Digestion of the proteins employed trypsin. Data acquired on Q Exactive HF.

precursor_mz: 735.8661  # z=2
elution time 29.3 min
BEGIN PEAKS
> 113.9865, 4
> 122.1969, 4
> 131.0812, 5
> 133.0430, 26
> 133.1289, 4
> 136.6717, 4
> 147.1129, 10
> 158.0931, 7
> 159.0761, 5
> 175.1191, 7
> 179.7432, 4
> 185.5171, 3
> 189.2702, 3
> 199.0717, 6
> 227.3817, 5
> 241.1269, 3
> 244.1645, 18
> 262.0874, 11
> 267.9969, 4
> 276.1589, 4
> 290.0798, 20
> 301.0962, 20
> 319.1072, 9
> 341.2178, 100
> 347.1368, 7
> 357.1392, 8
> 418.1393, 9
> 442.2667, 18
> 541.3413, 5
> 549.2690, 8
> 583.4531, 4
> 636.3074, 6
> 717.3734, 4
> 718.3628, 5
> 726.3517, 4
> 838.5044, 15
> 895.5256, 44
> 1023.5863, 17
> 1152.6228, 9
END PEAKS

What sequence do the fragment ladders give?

The uncharged mass of the precursor at m/z 735.8661 (2+) is 1469.718 Da.

y-ion ladder, read starting at the C-terminus, from H2O plus a proton (19.018):
y1 147.1129: +128.0951 = K
y2 244.1645: +97.0516 = P
y3 341.2178: +97.0533 = P
y4 442.2667: +101.0489 = T
y5 541.3413: +99.0746 = V
y ion 838.5044: +297.1631 = a gap, not read here
y ion 895.5256: +57.0212 = G
y ion 1023.5863: +128.0607 = Q
y ion 1152.6228: +129.0365 = E
Remaining mass between the last y ion and MH+: 318.10 = a gap, not read here

b ions read from the N-terminal end; the starting point is a proton (1.007):
b2 159.0761: +158.0688 = perhaps A + S, or G + T (order unknown)
b3 319.1072: +160.0311 = C(+57.02)

These singly charged ions give only part of the sequence: [158.0688]C(cam)EQG[297.1631]VTPPK.

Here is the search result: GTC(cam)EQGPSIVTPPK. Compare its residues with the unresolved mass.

Gap 158.0688 -> GT (158.069)
Gap 297.1631 -> PSI (297.169)
Peptide mass: 1469.718 Da (calculated).

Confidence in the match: almost certain, 99%
Labelled peaks:
- y1, 147.1129
- y2, 244.1645
- y3, 341.2178
- y4, 442.2667
- y5, 541.3413
- y8, 838.5044
- y9, 895.5256
- y10, 1023.5863
- y11, 1152.6228
- b2, 159.0761
- b3, 319.1072
- b3-H2O, 301.0962
- a2, 131.0812
- TC(cam) internal, 262.0874
- C(cam)E internal, 290.0798
- C(cam)EQ internal, 418.1393
- imm. C(cam), 133.0430